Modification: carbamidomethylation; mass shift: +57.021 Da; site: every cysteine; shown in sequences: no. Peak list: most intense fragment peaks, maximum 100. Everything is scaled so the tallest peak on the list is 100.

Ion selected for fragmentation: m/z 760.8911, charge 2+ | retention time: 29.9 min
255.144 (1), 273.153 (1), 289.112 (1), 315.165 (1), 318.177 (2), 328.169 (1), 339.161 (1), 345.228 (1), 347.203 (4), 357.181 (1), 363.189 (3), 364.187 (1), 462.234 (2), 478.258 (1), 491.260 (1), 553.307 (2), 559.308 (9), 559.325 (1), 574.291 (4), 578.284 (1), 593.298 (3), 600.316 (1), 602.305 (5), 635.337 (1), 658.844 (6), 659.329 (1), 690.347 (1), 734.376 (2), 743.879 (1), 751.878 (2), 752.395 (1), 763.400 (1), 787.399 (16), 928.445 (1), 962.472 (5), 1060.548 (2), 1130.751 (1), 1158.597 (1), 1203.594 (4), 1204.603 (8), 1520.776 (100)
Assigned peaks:
363.19  y_3 +SEK
559.31  y_5 +PV
690.35  y_6 +M
787.40  y_7 +P
1203.59  y_12
602.31  y_12^2
658.84  y_13^2 +L
318.18  b_3 +GFL
462.23  b_5 +GS
734.38  b_8 +GSK
962.47  b_10 +PM
1158.60  b_12 +PV
593.30  y_12-H2O^2
751.88  prec-H2O^2
1520.78  prec
255.14  int GSK-H2O
273.15  int GSK
289.11  int GSGS
315.17  int LGSG
328.17  int MPV
Possible identities:
- GFLGSGSKPMPVSEK, probability 99%
Share of listed intensity explained: 81% | Cleavages seen: 7 of 14 | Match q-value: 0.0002 | Species: Caulobacter vibrioides | Specificity: one end was not made by the enzyme

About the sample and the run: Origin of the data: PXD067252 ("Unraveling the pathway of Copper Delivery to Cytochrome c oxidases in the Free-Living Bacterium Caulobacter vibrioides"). The sample under study is from Caulobacter vibrioides NA1000. The sample: strain: NA1000; material: whole cells. Proteolysis was carried out with trypsin. Instrument used: timsTOF Pro.